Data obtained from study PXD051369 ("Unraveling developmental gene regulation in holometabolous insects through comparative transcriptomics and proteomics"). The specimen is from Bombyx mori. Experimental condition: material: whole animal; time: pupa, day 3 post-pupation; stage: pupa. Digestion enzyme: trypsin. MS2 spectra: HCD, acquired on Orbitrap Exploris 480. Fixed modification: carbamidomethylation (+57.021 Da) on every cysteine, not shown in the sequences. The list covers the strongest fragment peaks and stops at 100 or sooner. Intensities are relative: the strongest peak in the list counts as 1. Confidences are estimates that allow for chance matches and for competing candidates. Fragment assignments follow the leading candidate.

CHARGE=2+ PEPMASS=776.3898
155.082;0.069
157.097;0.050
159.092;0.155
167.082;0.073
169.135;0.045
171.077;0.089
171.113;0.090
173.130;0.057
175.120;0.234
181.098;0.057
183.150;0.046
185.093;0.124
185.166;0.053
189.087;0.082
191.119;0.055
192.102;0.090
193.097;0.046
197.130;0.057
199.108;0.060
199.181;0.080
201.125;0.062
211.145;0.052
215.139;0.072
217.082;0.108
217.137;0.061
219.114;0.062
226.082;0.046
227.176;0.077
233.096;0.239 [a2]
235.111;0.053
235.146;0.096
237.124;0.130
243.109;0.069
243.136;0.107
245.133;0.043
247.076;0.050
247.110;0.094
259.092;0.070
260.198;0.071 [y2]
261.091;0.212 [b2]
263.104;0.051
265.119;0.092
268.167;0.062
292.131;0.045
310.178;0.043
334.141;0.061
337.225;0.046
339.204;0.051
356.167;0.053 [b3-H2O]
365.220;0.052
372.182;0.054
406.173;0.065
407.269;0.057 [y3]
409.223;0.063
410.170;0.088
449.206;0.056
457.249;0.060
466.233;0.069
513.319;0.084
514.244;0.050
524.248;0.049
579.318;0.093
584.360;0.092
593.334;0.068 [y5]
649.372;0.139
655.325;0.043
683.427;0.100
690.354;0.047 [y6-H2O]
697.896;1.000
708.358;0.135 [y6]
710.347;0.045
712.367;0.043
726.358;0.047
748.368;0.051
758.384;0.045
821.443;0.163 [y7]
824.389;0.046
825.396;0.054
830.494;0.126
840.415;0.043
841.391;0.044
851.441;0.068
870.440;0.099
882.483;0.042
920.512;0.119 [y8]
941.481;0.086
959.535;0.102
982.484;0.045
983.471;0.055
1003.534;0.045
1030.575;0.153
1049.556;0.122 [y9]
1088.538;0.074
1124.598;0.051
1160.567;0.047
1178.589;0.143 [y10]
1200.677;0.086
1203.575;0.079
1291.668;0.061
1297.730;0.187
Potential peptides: {"EMIEEVIDADFIK": "probable"}
Formula: C69H110N14O24S; Calculated monoisotopic mass: 1550.7538 Da; Error: +7.2 ppm; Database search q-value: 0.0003; Source protein: T-complex protein 11-like protein 1 (101737239, A0A8R2AJQ4); Location: 152-164; Observed mass: 1550.765 Da; Residues whose order the peaks leave open: E1-M2, A9-D10, I12-K13
Probable co-eluting peptide: NQYLVLGVGTNWNGDHMAFGVNSVDSFR, 4+, precursor 775.12. Ions: y1 175.12, b2 243.11, b3 406.17, y3 409.22, y4 524.25, y6 710.35, y7 824.39